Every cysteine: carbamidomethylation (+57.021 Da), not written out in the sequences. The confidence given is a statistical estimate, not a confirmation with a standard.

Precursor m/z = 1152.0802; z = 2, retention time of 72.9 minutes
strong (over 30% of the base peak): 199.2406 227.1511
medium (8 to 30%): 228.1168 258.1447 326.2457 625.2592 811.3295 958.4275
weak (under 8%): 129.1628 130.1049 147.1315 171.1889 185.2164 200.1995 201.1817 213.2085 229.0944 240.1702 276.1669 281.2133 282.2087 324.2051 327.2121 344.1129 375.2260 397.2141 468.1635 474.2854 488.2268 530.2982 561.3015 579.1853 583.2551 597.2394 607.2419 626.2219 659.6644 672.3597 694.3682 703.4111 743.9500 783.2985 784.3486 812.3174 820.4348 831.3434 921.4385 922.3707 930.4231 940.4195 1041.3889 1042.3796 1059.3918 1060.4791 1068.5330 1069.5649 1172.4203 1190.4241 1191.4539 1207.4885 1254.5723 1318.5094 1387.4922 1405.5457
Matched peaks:
b3	326.25
y2-H2O	258.14
y3	375.23
y9	1068.53
y10	1254.57
y5	561.30
y8	921.44
y7	820.43
y6-NH3	672.36
y4	474.29
Hits:
1) LLVVPMDGSHWFTMQSVVEK, 90%
Modified residues: none
Calculated mass: 2302.1490 Da
Share of listed intensity explained: 16%
Backbone bonds with an ion: 8 of 19
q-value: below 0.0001
Neutral mass: 2302.146 Da

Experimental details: Source organism: Homo sapiens. Conditions of this sample: run type: fraction series; strain: HCCLM3; material: cultured cells; health: hepatocellular carcinoma; medium: DMEM with 10% fetal bovine serum; extract: whole-cell lysate tryptic peptides, high-pH reversed-phase fractionated; fraction: 1. Protease used: trypsin. Acquisition details: instrument Q Exactive HF, fragmentation HCD.